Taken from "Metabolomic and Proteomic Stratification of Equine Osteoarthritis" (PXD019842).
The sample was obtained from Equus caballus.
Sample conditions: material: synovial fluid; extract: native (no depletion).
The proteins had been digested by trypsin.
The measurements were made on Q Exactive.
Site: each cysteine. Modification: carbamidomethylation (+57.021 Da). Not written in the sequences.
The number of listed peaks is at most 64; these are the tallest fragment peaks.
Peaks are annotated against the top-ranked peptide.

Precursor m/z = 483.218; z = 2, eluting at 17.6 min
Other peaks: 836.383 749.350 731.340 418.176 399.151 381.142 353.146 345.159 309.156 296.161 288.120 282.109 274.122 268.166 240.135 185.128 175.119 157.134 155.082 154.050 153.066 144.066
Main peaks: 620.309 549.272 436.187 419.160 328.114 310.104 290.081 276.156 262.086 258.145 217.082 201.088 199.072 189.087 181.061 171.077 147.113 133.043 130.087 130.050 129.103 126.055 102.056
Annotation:
- y1 +K, 147.113
- y2 +E, 276.156
- y3 +C, 436.187
- y4 +I, 549.272
- y5 +A, 620.309
- y6 +E, 749.350
- y7 +S, 836.383
- b2 +ES, 217.082
- y1-H2O, 129.103
- y1-NH3, 130.087
- y2-H2O, 258.145
- y3-H2O, 418.176
- y3-NH3, 419.160
- y6-H2O, 731.340
- b2-H2O, 199.072
- b3-H2O, 328.114
- b4-H2O, 399.151
- a1, 102.056
- a2, 189.087
- internal AI-CO, 157.134
- internal AI, 185.128
- internal EA, 201.088
- internal CE-CO, 262.086
- internal IC, 274.122
- internal SEA, 288.120
- internal CE, 290.081
- internal AIC, 345.159
- immonium C(cam), 133.043
Potential peptides:
#1 ESEAICEK, probability 99%
Formula: C38H64N10O17S | Calculated monoisotopic mass: 964.4172 Da | Matched intensity: 76% | Bonds covered: 7 of 7 | Protein match: Alpha-2-macroglobulin (A2M, F6RI47) | Precursor neutral mass: 964.421 Da | Order taken from the database: none